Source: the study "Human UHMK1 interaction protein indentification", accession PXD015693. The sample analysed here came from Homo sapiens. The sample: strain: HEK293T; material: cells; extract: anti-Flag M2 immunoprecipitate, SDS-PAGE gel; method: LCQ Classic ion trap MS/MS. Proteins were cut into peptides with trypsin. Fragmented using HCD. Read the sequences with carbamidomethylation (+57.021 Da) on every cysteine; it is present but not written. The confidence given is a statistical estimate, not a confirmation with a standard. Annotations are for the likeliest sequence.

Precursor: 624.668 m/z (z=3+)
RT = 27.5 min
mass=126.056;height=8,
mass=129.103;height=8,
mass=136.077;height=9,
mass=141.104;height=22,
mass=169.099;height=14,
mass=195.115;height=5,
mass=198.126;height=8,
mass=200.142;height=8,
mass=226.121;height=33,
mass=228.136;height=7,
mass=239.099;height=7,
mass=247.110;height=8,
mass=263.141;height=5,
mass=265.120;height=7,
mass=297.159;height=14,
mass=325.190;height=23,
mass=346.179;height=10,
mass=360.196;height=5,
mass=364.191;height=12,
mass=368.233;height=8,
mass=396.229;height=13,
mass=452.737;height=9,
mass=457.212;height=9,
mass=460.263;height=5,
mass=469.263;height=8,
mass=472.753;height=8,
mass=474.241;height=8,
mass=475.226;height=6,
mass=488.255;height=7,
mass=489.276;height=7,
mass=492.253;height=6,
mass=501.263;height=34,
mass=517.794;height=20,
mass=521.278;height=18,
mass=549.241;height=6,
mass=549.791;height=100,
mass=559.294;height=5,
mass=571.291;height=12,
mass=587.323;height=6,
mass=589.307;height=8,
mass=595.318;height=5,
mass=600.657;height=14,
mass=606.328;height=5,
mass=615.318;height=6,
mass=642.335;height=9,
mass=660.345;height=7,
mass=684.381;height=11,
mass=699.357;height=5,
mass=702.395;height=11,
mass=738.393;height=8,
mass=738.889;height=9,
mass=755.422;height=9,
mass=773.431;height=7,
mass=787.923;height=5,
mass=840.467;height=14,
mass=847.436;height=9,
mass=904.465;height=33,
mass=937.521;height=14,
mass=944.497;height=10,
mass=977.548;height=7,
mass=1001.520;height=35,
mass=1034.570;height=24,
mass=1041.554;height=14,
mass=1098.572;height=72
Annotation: {"y1-H2O": 129.103, "b4": 325.190, "b10^2": 452.737, "b11-H2O^2": 492.253, "b11^2": 501.263, "b12^2": 549.791, "b10": 904.465, "b11": 1001.520, "b12": 1098.572}
Best match: GPLGDPGPRGPPGLPGTAMK
Estimated confidence: less likely
Alternative assignments: nothing close